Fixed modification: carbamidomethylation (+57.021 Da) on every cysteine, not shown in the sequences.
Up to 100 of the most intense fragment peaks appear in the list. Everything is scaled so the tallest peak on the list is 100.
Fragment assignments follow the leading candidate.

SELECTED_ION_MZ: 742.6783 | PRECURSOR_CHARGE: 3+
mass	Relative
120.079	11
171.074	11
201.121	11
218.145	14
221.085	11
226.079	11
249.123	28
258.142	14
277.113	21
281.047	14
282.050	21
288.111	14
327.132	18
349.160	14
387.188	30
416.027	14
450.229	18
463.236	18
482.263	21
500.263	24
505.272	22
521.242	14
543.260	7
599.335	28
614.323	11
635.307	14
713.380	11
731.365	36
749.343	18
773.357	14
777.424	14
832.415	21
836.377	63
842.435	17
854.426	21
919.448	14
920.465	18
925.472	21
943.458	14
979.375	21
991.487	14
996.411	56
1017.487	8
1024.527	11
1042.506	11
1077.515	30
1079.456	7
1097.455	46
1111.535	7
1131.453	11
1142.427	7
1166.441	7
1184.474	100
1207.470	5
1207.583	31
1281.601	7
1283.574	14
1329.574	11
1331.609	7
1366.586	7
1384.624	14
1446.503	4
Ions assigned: 635.307 [y6], 749.343 [y7 +N], 836.377 [y8 +S], 996.411 [y9 +C], 1097.455 [y10 +T], 1184.474 [y11 +S], 1283.574 [y12 +V], 1384.624 [y13 +T], 258.142 [b3 +VAS], 387.188 [b4 +E], 500.263 [b5 +L], 599.335 [b6 +V], 713.380 [b7 +N], 842.435 [b8 +E], 943.458 [b9 +T], 979.375 [y9-NH3], 1079.456 [y10-H2O], 1366.586 [y13-H2O], 482.263 [b5-H2O], 925.472 [b9-H2O], 1024.527 [b10-H2O]
Possible peptides:
#1 VASELVNETVSTCSNNATSDK: 99%
Backbone bonds with an ion: 13 of 20 | Measured neutral mass: 2225.013 Da | Stretches of unproven order: V1-S3, N16-K21

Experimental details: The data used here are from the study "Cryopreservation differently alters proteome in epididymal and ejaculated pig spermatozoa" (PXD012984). The sample under study is from Sus scrofa domesticus. The proteins underwent trypsin digestion. Mass spectrometer: TripleTOF 5600.